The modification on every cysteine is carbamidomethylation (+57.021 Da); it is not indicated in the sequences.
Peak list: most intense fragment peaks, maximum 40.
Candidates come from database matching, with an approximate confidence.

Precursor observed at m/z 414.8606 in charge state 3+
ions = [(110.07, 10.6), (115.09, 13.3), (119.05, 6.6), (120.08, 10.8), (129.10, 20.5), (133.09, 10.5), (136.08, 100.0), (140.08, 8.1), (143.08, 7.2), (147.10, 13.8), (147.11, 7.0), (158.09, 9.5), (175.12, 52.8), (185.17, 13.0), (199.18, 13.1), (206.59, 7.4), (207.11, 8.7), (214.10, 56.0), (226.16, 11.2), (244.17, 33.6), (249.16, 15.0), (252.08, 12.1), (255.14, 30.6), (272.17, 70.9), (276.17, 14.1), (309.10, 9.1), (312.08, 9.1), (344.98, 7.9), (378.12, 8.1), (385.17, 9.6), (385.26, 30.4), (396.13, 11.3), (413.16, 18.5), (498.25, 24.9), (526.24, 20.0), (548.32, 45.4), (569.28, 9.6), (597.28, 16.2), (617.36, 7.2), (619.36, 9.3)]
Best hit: unidentified

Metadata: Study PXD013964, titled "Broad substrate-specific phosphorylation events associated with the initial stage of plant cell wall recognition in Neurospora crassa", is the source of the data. Sampled organism(s): Neurospora crassa. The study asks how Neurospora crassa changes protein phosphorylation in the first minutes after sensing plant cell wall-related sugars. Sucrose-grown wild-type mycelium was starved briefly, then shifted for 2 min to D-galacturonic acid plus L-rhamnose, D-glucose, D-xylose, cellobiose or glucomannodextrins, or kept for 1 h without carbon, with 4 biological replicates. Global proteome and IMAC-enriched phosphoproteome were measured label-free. Sample details: strain: FGSC 2489; genotype: wild type; medium: Vogel's salts, pre-grown on 2% sucrose; treatment: cellobiose; dose: 0.5%; time: 2 minute; extract: IMAC phosphopeptide enrichment. Instrument of acquisition: Q Exactive.